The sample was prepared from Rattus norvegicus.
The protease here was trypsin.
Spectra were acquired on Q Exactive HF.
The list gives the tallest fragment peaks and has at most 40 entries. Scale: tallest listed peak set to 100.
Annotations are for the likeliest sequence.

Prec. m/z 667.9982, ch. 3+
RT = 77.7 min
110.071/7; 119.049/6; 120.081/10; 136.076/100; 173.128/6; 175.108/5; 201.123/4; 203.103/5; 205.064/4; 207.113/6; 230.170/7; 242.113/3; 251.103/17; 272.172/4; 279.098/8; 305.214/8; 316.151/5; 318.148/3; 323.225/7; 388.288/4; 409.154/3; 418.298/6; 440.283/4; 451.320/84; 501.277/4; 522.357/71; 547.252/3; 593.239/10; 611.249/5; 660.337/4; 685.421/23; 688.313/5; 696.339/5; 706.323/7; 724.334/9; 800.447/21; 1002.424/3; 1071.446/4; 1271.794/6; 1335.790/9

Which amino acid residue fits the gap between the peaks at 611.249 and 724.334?
It works out to 113.085, which fits leucine or isoleucine (L/I) (residue mass 113.084).

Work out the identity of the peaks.
imm(Y): 136.076
y1+: 451.320
y2+: 522.357
y3+: 685.421
y4+: 800.447
YD-CO internal: 251.103
imm(F): 120.081
b6-H2O+: 593.239
b7+: 724.334
tag ion: 305.214
YD internal: 279.098
b7-H2O+: 706.323
SL-CO internal: 173.128
a7+: 696.339
DSL internal: 316.151
b6+: 611.249
a2+: 175.108
b2+: 203.103
GM(ox) internal: 205.064
SL internal: 201.123
b10-H2O+: 1071.446
b7-CH4SO+: 660.337
b6-CH4SO+: 547.252
GM(ox)I internal: 318.148
GFGM(ox) internal: 409.154
b9+: 1002.424
b3-H2O+: 242.113

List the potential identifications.
TTGFGM(ox)IYDSLDYAK(tmtpro), 99%

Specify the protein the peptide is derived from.
Small ribosomal subunit protein eS24 (Rps24, P62850), residues 69 to 83; it is shared, with other genes numbering 3.

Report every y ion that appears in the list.
y1, y2, y3 and y4.